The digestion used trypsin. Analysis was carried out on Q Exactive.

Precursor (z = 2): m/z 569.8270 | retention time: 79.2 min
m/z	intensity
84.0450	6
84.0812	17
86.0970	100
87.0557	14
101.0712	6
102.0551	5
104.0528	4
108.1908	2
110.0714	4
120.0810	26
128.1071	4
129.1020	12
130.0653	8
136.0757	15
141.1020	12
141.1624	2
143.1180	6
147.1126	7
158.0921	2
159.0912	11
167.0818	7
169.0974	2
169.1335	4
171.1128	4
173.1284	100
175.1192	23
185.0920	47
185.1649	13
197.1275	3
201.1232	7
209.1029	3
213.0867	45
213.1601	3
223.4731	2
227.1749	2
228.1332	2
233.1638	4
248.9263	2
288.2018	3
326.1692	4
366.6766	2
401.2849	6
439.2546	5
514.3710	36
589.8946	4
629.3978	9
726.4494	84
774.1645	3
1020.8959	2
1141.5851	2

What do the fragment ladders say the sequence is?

The precursor ion at m/z 569.8270 carries charge 2+, so its neutral mass is 1137.639 Da.

Series: y; read from: C-terminus; start: water plus a proton (19.018):
y1 175.1192: +156.1014 = R
y2 288.2018: +113.0826 = L/I
y3 401.2849: +113.0831 = L/I
y4 514.3710: +113.0861 = L/I
y5 629.3978: +115.0268 = D
y6 726.4494: +97.0516 = P
Last y ion to MH+: 412.20 = residues left unassigned

Together the steps give [412.20 Da]PDLLLR, with each open stretch written as its mass. Read L as L or I.

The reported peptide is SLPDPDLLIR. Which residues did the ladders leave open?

Gap 412.20 -> SLPD (412.196)
Calculated mass 1137.639 Da; observed 1137.639 Da.

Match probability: 99%
Fragment ions:
m/z 86.0970: immonium L/I
m/z 158.0921: y1-NH3
m/z 173.1284: a2
m/z 175.1192: y1
m/z 185.0920: internal PD-CO
m/z 201.1232: b2
m/z 213.0867: internal PD
m/z 227.1749: internal LL
m/z 288.2018: y2
m/z 326.1692: internal LPD
m/z 401.2849: y3
m/z 439.2546: internal PDLL
m/z 514.3710: y4
m/z 629.3978: y5
m/z 726.4494: y6